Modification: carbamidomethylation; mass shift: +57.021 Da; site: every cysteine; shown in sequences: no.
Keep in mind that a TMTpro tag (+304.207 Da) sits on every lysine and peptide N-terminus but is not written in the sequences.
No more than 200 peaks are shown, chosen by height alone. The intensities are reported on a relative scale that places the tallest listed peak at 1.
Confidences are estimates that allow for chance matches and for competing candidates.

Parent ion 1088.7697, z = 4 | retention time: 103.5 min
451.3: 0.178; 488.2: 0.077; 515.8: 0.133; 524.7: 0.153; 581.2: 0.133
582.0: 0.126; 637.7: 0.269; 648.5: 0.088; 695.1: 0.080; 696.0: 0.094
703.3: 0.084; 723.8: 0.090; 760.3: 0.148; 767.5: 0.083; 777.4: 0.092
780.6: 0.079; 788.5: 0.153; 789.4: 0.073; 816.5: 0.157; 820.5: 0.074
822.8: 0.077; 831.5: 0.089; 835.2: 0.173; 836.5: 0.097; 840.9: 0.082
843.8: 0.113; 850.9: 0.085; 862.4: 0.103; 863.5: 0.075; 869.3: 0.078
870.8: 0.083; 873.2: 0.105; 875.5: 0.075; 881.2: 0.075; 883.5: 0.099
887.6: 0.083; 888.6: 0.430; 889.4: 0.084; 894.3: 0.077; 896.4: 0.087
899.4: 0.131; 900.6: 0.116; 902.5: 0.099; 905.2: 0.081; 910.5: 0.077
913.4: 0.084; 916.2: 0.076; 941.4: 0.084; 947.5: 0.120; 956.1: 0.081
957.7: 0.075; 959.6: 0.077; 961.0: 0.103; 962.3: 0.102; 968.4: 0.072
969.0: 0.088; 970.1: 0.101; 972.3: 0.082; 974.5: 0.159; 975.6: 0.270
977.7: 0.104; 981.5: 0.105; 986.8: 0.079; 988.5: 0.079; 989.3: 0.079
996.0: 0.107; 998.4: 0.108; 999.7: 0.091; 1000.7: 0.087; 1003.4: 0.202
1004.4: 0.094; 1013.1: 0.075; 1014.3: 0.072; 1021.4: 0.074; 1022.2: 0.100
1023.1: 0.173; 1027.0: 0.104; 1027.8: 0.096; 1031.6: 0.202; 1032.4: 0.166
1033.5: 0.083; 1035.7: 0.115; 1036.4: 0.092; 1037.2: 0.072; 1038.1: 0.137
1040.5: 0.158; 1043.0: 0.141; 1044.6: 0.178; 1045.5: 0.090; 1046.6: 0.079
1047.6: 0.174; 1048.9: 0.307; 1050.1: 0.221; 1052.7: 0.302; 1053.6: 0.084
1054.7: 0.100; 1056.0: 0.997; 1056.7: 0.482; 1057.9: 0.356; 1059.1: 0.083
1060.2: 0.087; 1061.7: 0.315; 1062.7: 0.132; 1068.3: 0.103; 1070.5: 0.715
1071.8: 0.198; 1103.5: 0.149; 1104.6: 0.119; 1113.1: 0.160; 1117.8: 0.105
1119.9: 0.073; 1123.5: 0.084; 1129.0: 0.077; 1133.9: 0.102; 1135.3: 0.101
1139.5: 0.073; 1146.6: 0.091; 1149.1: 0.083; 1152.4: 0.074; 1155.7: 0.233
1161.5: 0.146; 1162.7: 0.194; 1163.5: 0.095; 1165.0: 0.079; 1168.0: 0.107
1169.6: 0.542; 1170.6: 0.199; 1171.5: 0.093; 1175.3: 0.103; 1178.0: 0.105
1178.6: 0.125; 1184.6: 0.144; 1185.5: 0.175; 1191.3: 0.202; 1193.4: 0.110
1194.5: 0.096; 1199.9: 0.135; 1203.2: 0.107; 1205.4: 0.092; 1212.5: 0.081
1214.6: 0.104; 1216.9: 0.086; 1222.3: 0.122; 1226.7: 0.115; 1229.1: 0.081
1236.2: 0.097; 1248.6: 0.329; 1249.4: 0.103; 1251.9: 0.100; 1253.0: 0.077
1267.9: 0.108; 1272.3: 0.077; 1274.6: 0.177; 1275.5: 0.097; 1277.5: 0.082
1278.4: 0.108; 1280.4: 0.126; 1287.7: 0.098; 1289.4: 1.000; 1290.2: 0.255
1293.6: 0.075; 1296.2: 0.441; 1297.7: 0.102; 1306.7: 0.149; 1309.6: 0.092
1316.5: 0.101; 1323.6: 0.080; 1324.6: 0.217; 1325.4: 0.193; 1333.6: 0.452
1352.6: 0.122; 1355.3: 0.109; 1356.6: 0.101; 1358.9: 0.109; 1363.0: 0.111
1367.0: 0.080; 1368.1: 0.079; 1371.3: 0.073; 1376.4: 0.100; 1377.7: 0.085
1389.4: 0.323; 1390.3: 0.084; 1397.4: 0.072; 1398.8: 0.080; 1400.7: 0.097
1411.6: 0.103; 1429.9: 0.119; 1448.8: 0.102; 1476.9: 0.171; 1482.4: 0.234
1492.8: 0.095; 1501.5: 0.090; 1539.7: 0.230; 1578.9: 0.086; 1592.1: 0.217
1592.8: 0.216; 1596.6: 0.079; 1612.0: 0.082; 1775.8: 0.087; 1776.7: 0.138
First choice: DYCGTM[+15.9949]IIDGEEAPVAYTLDDTKPEGNYAAIMGF 90%
Modifications: oxidation on M6 | Chemical formula: C179[13C]14H293N39[15N]4O64S3 | Theoretical neutral mass: 4351.0508 Da | Matched intensity: 15% | Cleavages seen: 9 of 33 | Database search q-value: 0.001 | Protein: Amine oxidase [flavin-containing] B (MAOB, P27338) | Position in protein: 310-343 | Species: Homo sapiens | Measured neutral mass: 4351.050 Da | Specificity: one end was not made by the enzyme | Order not shown by the fragments: D1-I7, G10-E11, E12-A13, P14-V15, Y17-T22, P24-F34
Fragment ions: 1289.4 (y21 2+) | 1169.6 (y11) | 888.6 (b13 2+) | 1389.4 (y23 2+) | 1482.4 (y25 2+) | 1155.7 (y18 2+) | 1539.7 (y26 2+) | 1191.3 (y19 2+) | 1170.6 (y11 M+1) | 1274.6 (b8) | 1161.5 (b7) | 1376.4 (b22 2+) | 1275.5 (b8 M+1) | 1775.8 (b13) | 1596.6 (y27 2+) | 869.3 (y8-NH3)

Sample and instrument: The biological material was derived from Homo sapiens. Conditions of this sample: material: retina (macular punch inferior to fovea); mixed in multiplex: post-mortem interval 12 h and 18 h, 7 donors; fraction: high pH fraction 25% acetonitrile. Digestion was done with trypsin. The mass spectrometer used was Orbitrap Eclipse, with CID as the fragmentation method. Fragment m/z values are accurate only to about 0.5.